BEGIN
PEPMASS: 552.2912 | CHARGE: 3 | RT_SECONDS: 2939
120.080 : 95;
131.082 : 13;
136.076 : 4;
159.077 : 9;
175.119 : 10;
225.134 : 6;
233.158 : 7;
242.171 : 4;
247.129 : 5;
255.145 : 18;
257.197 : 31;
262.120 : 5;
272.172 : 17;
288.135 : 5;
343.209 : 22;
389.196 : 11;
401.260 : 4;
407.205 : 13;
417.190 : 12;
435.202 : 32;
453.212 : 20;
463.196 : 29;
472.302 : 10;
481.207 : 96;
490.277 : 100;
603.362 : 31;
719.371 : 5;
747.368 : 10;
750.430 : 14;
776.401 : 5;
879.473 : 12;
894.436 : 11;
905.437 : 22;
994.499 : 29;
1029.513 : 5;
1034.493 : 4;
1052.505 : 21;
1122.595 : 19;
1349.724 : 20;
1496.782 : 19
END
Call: GTFGGLKDEFIFAPR [99%]
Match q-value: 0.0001 | Order taken from the database: G1-T2, G4-L6
Fragment annotation: y1+ (175.119); y2+ (272.172); y3+ (343.209); y4+ (490.277); y5+ (603.362); y6+ (750.430); y7+ (879.473); y8+ (994.499); y9+ (1122.595); y12+ (1349.724); y13+ (1496.782); b2+ (159.077); b8+ (776.401); b9+ (905.437); b10+ (1052.505); y2-NH3+ (255.145); b3-H2O+ (288.135); b10-H2O+ (1034.493); a2+ (131.082); int. FGG (262.120); imm. F (120.080)

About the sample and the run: Protein cleavage by trypsin.